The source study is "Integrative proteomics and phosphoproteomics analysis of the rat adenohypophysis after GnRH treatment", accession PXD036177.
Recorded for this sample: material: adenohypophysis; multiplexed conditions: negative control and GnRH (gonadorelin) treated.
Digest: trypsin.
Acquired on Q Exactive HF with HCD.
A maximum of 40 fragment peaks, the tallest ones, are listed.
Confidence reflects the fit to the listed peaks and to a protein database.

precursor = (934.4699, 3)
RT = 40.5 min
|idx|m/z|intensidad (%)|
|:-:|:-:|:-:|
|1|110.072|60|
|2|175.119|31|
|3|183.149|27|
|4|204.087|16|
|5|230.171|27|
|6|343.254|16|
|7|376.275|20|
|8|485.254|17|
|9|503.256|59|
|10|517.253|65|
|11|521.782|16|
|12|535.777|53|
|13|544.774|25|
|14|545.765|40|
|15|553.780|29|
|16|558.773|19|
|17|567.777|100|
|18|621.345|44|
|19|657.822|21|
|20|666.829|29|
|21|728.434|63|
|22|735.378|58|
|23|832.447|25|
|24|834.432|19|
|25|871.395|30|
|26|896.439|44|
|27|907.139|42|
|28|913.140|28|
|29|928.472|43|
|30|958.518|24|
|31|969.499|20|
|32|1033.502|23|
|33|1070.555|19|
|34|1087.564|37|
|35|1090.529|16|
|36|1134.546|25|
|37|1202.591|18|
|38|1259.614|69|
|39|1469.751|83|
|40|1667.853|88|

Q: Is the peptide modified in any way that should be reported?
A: Yes, namely a TMT 6/10/11-plex tag on the N-terminus and oxidation on M4.

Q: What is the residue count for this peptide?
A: 22 amino acid residues.

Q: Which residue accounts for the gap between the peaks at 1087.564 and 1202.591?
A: The observed gap, 115.027, agrees with the residue mass of aspartate (D), 115.027.

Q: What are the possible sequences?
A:
* (+229.16)-LYDM(+15.99)QHTPTPIGDETEPTIIER (99%)

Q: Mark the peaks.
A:
| m/z | ion |
|---|---|
| 567.777 | b7 2+ |
| 1667.853 | y15 |
| 1469.751 | y13 |
| 1259.614 | y11 |
| 517.253 | b6 2+ |
| 728.434 | y6 |
| 110.072 | immonium H |
| 735.378 | y13 2+ |
| 535.777 | y9-NH3 2+ |
| 896.439 | b5 |
| 621.345 | b3 |
| 928.472 | parent-H2O 3+ |
| 1087.564 | y9 |
| 175.119 | y1 |
| 666.829 | b9 2+ |
| 913.140 | parent-CH4SO 3+ |
| 230.171 | tag ion |
| 1134.546 | b7 |
| 958.518 | y8 |
| 1033.502 | b6 |
| 657.822 | b9-H2O 2+ |
| 969.499 | b6-CH4SO |
| 1070.555 | b7-CH4SO |
| 558.773 | b7-H2O 2+ |
| 834.432 | y15 2+ |
| 1202.591 | y10 |
| 343.254 | b1 |

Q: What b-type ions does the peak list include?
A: b1, b3, b5, b6, b7 and b9.

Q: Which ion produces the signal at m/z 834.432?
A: m/z: 834.432 | Ion: y15 2+ | Description: the last 15 residues (PTPIGDETEPTIIER), charge 2+

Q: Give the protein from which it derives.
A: Meiosis regulator for oocyte development (Mios, D3Z9C0), residues 295 to 316 (other genes whose proteins hold it: 1).